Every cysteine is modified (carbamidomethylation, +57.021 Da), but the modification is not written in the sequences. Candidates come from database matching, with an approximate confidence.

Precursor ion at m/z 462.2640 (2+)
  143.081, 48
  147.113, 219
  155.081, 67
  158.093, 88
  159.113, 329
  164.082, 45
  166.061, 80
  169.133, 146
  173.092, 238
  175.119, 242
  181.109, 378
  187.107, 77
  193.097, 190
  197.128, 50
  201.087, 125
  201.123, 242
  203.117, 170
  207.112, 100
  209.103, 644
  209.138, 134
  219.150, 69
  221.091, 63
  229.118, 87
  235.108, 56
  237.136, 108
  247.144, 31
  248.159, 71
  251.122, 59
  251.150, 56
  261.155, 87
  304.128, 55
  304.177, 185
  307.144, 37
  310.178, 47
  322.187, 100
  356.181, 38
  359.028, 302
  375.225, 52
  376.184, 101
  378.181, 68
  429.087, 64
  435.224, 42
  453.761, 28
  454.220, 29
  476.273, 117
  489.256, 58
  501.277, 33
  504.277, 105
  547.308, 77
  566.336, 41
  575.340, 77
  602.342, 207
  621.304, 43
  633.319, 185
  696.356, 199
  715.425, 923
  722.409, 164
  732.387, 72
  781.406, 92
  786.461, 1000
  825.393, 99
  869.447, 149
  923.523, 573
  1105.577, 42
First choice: HALIQWR
ID confidence: near certain
Chemical formula: C43H66N14O9; Calculated mass: 922.5137 Da; Error: -0.3 ppm; Share of listed intensity explained: 46%; Bond coverage: 5 of 6; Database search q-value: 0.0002; Protein's organism: Caenorhabditis elegans; Observed mass: 922.513 Da
Peak assignments: {"175.119": "y1", "489.256": "y3", "602.342": "y4", "715.425": "y5", "786.461": "y6", "209.103": "b2", "322.187": "b3", "158.093": "y1-17", "304.177": "b3-18", "732.387": "b6-17", "181.109": "a2", "923.523": "precursor"}

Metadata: Organism(s): Caenorhabditis elegans. Digestion protease: trypsin. Acquisition was done on Q Exactive. Note that fragments of known charge are reported as if singly charged.